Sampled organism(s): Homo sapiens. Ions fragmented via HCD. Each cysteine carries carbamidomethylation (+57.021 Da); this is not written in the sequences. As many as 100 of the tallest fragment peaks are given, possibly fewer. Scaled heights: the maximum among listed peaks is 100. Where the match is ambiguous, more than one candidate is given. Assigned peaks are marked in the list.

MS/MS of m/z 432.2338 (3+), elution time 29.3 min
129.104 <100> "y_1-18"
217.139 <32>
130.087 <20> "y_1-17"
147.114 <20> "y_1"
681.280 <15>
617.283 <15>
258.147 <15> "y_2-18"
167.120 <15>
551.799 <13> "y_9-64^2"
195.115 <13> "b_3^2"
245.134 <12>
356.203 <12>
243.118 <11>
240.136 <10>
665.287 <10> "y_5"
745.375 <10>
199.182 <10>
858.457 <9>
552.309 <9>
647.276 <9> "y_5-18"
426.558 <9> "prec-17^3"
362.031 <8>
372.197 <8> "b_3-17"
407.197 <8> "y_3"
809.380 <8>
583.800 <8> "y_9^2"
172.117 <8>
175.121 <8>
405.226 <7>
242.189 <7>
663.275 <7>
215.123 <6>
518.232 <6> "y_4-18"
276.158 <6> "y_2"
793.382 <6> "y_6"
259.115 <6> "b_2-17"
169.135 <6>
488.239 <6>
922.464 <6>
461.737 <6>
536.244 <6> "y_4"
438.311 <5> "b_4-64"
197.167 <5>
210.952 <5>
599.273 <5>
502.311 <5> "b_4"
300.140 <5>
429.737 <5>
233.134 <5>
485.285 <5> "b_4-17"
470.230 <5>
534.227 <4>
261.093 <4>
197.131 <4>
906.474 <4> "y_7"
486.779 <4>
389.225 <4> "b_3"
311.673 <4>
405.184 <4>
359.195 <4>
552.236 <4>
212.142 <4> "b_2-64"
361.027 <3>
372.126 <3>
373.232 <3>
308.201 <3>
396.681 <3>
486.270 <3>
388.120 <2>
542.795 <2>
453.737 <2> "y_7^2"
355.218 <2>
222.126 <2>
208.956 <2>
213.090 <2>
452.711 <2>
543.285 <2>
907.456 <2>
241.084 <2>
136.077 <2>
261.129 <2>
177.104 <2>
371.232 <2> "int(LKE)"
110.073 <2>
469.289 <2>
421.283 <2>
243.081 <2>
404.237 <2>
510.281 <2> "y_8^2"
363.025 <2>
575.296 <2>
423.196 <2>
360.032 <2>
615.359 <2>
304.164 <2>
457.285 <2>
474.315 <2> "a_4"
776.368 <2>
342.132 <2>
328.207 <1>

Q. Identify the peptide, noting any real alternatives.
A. KM[Oxidation]ILKEEMEK
Confidence in the match: fairly high

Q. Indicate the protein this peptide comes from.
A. Dematin (DMTN, Q08495), residues 250 to 259.

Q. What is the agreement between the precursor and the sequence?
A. Error in ppm: +9.5 (calculated m/z 432.2297).